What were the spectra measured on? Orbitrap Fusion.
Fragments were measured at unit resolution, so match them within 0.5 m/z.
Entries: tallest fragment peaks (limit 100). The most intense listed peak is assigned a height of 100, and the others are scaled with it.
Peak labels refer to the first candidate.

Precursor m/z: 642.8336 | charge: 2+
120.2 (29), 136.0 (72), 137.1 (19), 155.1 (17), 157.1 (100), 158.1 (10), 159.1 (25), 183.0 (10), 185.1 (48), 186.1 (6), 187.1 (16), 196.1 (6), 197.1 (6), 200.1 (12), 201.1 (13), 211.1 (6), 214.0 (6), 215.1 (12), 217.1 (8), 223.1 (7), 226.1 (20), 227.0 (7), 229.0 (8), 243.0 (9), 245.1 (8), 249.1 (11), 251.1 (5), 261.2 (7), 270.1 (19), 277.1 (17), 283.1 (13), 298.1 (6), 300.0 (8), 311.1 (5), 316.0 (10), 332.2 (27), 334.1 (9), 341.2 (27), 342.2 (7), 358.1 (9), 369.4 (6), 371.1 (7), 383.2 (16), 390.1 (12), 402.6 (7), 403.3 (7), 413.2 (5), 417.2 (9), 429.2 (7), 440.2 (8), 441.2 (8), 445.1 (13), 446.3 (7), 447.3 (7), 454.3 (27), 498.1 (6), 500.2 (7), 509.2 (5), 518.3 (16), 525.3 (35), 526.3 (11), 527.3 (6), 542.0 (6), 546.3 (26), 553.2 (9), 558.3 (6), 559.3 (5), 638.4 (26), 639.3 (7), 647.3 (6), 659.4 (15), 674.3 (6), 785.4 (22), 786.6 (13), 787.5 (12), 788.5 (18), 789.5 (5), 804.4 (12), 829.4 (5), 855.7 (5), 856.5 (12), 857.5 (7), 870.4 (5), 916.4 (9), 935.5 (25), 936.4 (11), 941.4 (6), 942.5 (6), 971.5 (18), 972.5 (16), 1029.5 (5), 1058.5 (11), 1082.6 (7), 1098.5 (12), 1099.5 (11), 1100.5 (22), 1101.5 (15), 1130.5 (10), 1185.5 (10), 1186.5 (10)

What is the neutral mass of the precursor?
It is 1283.653 Da, since (m/z − 1.00728) × 2 gives that value.

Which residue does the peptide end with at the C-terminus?
K = lysine.

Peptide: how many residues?
10 residues in total.

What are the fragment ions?
155.1 y1, 270.1 y2, 383.2 y3, 546.3 y4, 659.4 y5, 788.5 y6, 935.5 y7, 1098.5 y8, 1185.5 y9, 187.1 b2, 1130.5 b9, 332.2 b3-H2O, 159.1 a2, 120.2 imm(F), 136.0 imm(Y), 789.5 y6 13C, 936.4 y7 13C, 1099.5 y8 13C

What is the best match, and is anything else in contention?
VSYFEIYLDK[Label:13C(6)15N(2)]
Confidence: high